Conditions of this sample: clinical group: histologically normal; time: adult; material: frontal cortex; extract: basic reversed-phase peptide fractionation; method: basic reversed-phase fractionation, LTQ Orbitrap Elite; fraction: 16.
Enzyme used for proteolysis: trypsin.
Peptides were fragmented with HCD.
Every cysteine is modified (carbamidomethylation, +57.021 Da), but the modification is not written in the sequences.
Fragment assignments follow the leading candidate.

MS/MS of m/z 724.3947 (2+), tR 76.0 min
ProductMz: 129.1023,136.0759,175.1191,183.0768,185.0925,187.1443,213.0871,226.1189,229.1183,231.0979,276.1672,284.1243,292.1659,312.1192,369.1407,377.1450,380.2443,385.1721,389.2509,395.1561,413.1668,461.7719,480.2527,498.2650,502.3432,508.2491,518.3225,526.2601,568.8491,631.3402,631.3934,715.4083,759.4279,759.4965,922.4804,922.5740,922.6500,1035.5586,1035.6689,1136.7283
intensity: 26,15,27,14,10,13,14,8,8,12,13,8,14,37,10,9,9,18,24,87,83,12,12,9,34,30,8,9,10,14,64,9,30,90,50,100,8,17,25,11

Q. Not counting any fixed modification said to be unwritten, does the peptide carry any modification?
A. Yes, modified as follows: cyclisation to pyroglutamate on the N-terminus.

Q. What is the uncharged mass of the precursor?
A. By the relation M = (m/z − 1.00728) × 2, M is 1446.775 Da.

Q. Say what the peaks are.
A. imm. Y 136.08; y1 175.12; b2 183.08; ET-18 internal 213.09; ET internal 231.10; y2 276.17; a3 284.12; YK internal 292.17; b3 312.12; y6^2+ 380.24; a4 385.17; y3 389.25; b4-18 395.16; b4 413.17; y7^2+ 461.77

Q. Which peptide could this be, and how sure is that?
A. (pyro)-QAETLYKEILTR
How sure: confident

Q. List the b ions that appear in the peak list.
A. b2, b3 and b4.

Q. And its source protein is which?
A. Kinesin light chain 1 (KLC1, Q07866), residues 399 to 410.

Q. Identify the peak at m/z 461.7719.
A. m/z: 461.7719 | Ion: y7^2+ | Description: the last 7 residues (YKEILTR), charge 2+

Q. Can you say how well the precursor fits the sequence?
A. Using the theoretical m/z of 724.3932, one obtains an error of +2.1 ppm.